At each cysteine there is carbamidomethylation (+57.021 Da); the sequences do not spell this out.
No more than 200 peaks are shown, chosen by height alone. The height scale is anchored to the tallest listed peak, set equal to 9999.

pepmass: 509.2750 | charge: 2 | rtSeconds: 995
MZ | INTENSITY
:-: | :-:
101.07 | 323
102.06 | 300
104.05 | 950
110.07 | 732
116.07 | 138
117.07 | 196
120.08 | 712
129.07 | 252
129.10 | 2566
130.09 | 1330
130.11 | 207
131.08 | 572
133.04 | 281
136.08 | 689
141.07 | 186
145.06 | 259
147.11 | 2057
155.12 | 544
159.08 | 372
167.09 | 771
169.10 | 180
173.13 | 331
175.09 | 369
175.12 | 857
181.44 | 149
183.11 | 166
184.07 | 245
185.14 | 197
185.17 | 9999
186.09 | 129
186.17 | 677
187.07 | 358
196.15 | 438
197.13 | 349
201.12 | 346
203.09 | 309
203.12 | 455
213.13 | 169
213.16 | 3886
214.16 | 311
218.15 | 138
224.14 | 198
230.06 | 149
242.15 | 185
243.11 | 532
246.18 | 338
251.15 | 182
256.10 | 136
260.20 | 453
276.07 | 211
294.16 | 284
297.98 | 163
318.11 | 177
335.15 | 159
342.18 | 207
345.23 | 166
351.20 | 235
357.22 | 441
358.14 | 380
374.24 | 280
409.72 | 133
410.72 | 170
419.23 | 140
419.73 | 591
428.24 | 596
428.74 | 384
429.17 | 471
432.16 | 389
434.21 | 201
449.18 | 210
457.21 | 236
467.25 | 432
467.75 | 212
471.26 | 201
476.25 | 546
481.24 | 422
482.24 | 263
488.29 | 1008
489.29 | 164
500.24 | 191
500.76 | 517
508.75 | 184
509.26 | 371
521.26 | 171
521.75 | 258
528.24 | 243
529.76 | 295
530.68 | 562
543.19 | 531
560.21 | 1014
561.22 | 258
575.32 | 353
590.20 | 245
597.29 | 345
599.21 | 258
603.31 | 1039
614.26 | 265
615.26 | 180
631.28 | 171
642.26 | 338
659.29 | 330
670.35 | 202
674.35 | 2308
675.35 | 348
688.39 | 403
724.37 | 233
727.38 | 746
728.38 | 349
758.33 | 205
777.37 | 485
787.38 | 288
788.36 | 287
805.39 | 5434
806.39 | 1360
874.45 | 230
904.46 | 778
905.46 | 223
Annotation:
mz,ion
147.11,y1
246.18,y2
374.24,y3
488.29,y4
603.31,y5
674.35,y6
805.39,y7
904.46,y8
213.16,b2
129.10,y1-H2O
130.09,y1-NH3
357.22,y3-NH3
471.26,y4-NH3
787.38,y7-H2O
788.36,y7-NH3
185.17,a2
500.76,precursor-NH3^2
159.08,AD-CO internal
175.09,MA-CO internal
187.07,AD internal
203.09,MA internal
243.11,NQ internal
318.11,MAD internal
342.18,NQV internal
358.14,DNQ internal
429.17,ADNQ internal
432.16,MADN internal
457.21,DNQV internal
101.07,immonium Q
104.05,immonium M
130.11,y1-H2O isotope
186.17,a2 isotope
489.29,y4 isotope
675.35,y6 isotope
806.39,y7 isotope
905.46,y8 isotope
Interpretation: IVMADNQVK
Confidence: confident, 99%
Mass error: +2.9 ppm
Matched intensity: 61%
Cleavages seen: 8 of 8
Protein: Apolipoprotein B-100 (LOC123723740, A0A1S3M8S7)
Protein's organism: Salmo salar
Order taken from the database: none

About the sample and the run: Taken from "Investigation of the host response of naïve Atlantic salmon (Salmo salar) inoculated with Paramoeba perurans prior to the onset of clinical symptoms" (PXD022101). The origin of the sample is Salmo salar. Digestion protease: trypsin. Acquired on Q Exactive with HCD.